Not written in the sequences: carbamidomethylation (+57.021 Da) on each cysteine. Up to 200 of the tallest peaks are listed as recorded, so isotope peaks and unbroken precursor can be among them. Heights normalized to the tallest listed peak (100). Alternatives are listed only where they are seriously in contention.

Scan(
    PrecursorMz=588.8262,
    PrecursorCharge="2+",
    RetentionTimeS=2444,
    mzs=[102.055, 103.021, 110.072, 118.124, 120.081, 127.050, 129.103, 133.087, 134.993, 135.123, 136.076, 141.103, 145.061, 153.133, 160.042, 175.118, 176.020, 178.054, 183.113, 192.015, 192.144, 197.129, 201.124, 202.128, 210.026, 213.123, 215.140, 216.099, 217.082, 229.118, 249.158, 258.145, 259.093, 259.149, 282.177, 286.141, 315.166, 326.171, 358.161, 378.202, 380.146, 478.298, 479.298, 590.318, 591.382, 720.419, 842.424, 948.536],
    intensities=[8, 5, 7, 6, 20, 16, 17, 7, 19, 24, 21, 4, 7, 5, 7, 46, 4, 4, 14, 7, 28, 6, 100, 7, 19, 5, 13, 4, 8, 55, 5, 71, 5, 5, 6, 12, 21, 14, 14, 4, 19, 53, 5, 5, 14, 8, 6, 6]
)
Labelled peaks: y1 (153.133); y2 (282.177); y4 (478.298); y5 (591.382); y6 (720.419); y8 (948.536); b2 (229.118); b3 (358.161); y1-H2O (135.123); a2 (201.124); PVE internal (326.171); immonium E (102.055); a2 iso1 (202.128); y4 iso1 (479.298)
Peptide: VEEVELPVEK[+6.0201] (prob. 99%)
Theoretical neutral mass: 1175.6381 Da
Bonds covered: 7 of 9
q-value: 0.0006

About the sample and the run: Organism of origin: Mus musculus. Recorded for this sample: material: embryonic stem cells; silac mix: Tet1 FLAG IP (light) vs empty vector IP (heavy). Digested with trypsin. Peptides were fragmented with HCD and the spectra were recorded on LTQ Orbitrap Velos.